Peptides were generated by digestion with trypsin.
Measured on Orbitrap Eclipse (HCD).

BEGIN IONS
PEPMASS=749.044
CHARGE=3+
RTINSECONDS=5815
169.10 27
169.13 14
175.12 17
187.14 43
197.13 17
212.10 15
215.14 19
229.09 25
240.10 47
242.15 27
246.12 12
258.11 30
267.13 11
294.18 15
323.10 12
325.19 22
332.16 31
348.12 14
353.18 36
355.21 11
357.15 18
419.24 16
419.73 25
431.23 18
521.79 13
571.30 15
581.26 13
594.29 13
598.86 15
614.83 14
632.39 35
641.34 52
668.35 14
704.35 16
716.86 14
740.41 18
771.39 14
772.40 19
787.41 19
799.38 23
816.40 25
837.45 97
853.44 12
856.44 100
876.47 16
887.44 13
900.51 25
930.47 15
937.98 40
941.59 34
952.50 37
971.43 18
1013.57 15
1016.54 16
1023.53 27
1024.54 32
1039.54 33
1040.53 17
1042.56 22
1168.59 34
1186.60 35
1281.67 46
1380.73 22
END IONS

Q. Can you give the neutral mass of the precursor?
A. 2244.110 Da. Working: subtract the proton mass 1.00728 from the m/z, then multiply by 3.

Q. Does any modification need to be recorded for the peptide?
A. No.

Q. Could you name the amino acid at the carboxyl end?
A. Lysine (K).

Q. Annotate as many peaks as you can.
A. 856.44: y14++, 641.34: y10++, 240.10: b2-H2O, 1281.67: y10, 937.98: y15++, 353.18: b3-H2O, 1168.59: y9, 1039.54: y8, 332.16: internal YPA, 258.11: b2, 1380.73: y11, 772.40: y12++, 431.23: internal PAYV, 876.47: y7

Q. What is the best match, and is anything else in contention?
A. EQIYPAYVIEYTELEKEK 99%

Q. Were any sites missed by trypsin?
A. Missed sites: 1, after K16.